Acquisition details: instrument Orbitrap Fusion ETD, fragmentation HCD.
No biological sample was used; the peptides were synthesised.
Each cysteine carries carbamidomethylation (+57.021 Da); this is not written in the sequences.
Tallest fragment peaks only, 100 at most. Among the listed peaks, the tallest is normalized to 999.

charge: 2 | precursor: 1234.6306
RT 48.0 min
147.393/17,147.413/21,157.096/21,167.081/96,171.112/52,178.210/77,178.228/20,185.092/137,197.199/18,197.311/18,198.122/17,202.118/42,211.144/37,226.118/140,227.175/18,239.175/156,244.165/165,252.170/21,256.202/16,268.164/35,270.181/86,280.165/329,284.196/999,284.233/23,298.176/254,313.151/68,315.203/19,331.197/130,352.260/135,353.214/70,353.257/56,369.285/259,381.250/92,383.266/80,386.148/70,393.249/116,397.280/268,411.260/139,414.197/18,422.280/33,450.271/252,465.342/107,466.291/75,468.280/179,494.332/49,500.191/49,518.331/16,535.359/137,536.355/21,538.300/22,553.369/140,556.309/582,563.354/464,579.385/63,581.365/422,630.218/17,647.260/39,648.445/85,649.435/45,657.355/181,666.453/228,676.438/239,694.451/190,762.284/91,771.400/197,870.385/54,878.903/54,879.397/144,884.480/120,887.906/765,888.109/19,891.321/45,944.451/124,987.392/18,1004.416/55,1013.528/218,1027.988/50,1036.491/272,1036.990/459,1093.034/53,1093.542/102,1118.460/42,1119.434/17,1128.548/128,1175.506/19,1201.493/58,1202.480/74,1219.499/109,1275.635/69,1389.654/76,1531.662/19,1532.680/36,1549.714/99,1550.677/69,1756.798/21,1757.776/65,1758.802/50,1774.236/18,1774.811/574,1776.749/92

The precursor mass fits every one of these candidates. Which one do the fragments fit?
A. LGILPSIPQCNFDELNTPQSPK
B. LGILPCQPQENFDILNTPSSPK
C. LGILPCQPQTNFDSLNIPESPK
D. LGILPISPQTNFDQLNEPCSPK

The answer is A. b and y ions with a match: 22 for A, 8 for B, 8 for C and 13 for D.

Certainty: very strong, 99%
Fragment annotation: 157.096 -> internal PS-CO, 167.081 -> internal PS-H2O, 171.112 -> b2, 185.092 -> internal PS, 198.122 -> internal PQ-CO, 211.144 -> internal LP, 226.118 -> internal PQ, 227.175 -> internal IL, 244.165 -> y2, 256.202 -> a3, 280.165 -> internal LPS-H2O, 284.196 -> b3, 298.176 -> internal LPS, 313.151 -> internal NTP, 331.197 -> y3, 369.285 -> a4, 381.250 -> internal GILP, 386.148 -> internal PQC, 397.280 -> b4, 411.260 -> internal ILPS, 414.197 -> internal TPQS, 494.332 -> b5, 500.191 -> internal PQCN, 538.300 -> y5-H2O, 553.369 -> a6, 556.309 -> y5, 563.354 -> b6-H2O, 581.365 -> b6, 647.260 -> internal PQCNF, 657.355 -> y6, 666.453 -> a7, 676.438 -> b7-H2O, 694.451 -> b7, 762.284 -> internal PQCNFD, 771.400 -> y7, 878.903 -> y15-H2O++, 879.397 -> y15-NH3++, 884.480 -> y8, 887.906 -> y15++, 944.451 -> y16++, 1013.528 -> y9, 1027.988 -> y18-NH3++, 1036.491 -> y18++, 1036.990 -> y18++ M+1, 1093.034 -> y19++, 1093.542 -> y19++ M+1, 1128.548 -> y10, 1275.635 -> y11, 1389.654 -> y12, 1531.662 -> y13-H2O, 1532.680 -> y13-NH3, 1549.714 -> y13, 1756.798 -> y15-H2O, 1757.776 -> y15-NH3, 1758.802 -> y15-NH3 M+1, 1774.811 -> y15